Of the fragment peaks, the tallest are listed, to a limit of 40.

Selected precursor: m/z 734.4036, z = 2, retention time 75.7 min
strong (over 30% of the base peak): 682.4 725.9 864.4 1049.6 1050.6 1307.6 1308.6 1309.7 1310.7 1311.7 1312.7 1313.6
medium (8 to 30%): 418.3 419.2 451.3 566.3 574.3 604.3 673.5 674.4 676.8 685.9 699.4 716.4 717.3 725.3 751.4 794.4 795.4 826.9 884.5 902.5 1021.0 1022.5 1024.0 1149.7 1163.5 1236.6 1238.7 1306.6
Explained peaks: 418.3 y4, 419.2 b1, 566.3 b2, 604.3 y5, 699.4 y6-H2O, 725.3 precursor-H2O^2, 751.4 b4, 864.4 b5, 884.5 y8-H2O, 902.5 y8, 1049.6 y9, 1050.6 b6, 1149.7 b7, 1236.6 b8
Peptide matches:
1. (tmtpro)-NFGQIWVSGR | 99%
Mods: a TMTpro tag on the N-terminus; Elemental formula: C61[13C]7H103N17[15N]2O17; Calculated mass: 1466.7955 Da; Share of listed intensity explained: 28%; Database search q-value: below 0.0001; Observed mass: 1466.793 Da

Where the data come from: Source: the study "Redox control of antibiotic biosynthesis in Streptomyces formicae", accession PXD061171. Sample from Streptomyces formicae. Conditions of this sample: material: whole-cell biomass; medium: SFM agar; time: 5 days growth. The enzyme used for digestion was trypsin. Instrument used: Orbitrap Eclipse. Fragmentation used: CID. MS2 resolution: low (0.5 m/z tolerance).